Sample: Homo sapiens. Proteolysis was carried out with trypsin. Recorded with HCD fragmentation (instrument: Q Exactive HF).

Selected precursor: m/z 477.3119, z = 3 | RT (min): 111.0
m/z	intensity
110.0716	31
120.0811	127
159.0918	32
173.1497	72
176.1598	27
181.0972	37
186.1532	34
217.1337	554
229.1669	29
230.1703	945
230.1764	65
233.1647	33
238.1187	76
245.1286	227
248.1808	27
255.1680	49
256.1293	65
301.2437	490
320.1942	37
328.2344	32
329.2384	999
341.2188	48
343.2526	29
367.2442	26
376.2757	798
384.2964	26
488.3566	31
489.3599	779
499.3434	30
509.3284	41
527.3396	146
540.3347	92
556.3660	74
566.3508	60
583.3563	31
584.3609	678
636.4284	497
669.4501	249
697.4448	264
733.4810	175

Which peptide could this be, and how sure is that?
(tmt)-VPTGLPFIK(tmt) (prob. 99%)

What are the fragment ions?
120.0811	imm(F)
217.1337	internal-PF-CO
230.1703	intact tag
238.1187	internal-PTG-H2O
245.1286	internal-PF
256.1293	internal-PTG
301.2437	a1
329.2384	b1
367.2442	y4++
376.2757	y1
489.3599	y2
499.3434	a3
509.3284	b3-H2O
527.3396	b3
556.3660	a4
566.3508	b4-H2O
584.3609	b4
636.4284	y3
669.4501	a5
697.4448	b5
733.4810	y4

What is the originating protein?
Protein-S-isoprenylcysteine O-methyltransferase (ICMT, O60725), residues 270 to 278.

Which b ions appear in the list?
b1, b3, b4 and b5.

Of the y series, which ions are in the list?
y1, y2, y3 and y4.